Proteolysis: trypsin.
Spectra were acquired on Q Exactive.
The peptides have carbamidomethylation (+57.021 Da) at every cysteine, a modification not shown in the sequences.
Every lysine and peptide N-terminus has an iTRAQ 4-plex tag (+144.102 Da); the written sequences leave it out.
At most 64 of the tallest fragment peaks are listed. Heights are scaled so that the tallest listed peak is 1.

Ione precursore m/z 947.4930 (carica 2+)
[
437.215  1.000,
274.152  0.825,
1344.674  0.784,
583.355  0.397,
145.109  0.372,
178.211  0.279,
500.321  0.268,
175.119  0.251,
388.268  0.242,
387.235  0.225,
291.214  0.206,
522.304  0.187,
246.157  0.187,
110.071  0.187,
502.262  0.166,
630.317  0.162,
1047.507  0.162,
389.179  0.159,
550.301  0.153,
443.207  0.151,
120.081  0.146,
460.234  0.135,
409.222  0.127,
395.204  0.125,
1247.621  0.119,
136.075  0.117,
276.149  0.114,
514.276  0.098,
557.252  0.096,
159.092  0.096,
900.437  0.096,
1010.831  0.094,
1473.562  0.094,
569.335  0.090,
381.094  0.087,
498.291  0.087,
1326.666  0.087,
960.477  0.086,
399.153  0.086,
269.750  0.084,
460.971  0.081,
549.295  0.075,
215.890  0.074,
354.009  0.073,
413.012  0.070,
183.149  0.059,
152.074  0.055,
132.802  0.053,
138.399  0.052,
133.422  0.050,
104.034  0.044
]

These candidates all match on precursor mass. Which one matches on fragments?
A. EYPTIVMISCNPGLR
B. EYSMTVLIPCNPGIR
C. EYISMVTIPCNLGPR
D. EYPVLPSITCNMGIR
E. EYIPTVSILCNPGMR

E

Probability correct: 90%
Peaks accounted for: immonium Y = 136.075 | intact tag = 145.109 | y1 = 175.119 | a1 = 246.157 | b1 = 274.152 | a2 = 409.222 | b2 = 437.215 | y4-NH3 = 443.207 | y4 = 460.234 | internal-PTVSI = 498.291 | a3 = 522.304 | b3 = 550.301 | y5-NH3 = 557.252 | y8 = 960.477 | y9 = 1047.507 | y11 = 1247.621 | y12-H2O = 1326.666 | y12 = 1344.674